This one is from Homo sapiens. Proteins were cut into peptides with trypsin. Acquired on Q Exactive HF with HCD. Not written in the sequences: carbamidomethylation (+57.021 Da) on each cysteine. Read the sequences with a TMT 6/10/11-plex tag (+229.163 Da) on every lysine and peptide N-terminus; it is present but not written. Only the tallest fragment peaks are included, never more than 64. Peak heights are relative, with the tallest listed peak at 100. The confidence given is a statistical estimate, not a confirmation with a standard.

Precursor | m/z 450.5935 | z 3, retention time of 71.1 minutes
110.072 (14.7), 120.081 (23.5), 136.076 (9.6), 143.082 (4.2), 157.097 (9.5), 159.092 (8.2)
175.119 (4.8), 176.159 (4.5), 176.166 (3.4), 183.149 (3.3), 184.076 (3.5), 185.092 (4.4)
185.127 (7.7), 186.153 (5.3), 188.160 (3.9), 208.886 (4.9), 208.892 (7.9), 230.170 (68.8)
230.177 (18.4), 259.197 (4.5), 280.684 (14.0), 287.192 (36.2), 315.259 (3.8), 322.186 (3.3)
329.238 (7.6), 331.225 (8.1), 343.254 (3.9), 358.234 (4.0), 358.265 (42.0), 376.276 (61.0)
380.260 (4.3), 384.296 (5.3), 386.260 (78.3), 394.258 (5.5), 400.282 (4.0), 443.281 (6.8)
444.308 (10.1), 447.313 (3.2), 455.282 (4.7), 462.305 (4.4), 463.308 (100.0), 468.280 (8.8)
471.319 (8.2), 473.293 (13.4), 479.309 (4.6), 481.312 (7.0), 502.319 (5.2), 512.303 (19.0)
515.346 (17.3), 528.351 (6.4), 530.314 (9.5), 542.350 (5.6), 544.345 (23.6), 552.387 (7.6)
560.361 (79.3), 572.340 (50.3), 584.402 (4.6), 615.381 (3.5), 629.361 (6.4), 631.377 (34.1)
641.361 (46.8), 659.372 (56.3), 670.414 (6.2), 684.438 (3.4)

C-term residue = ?
It is lysine (K).

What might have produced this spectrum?
GVWSMPSK (confidence 99%)

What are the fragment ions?
y2 = 463.308, y3 = 560.361, b2 = 386.260, tag ion = 230.170, y1 = 376.276, b4 = 659.372, b3 = 572.340, b4-H2O = 641.361, a2 = 358.265, b1 = 287.192, a4 = 631.377, a3 = 544.345, y3²⁺ = 280.684, internal-PS-CO = 157.097, Imm-W = 159.092, y3-H2O = 542.350, a1 = 259.197, internal-PS = 185.092

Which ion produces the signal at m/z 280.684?
m/z 280.684 corresponds to y3²⁺, i.e. the last 3 residues (PSK), charge 2+.

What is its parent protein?
Palmitoyl-protein thioesterase ABHD10, mitochondrial (ABHD10, Q9NUJ1), residues 201 to 208.

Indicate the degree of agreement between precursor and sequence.
The error is +0.6 ppm relative to the theoretical m/z of 450.5932.

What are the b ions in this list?
b1, b2, b3 and b4.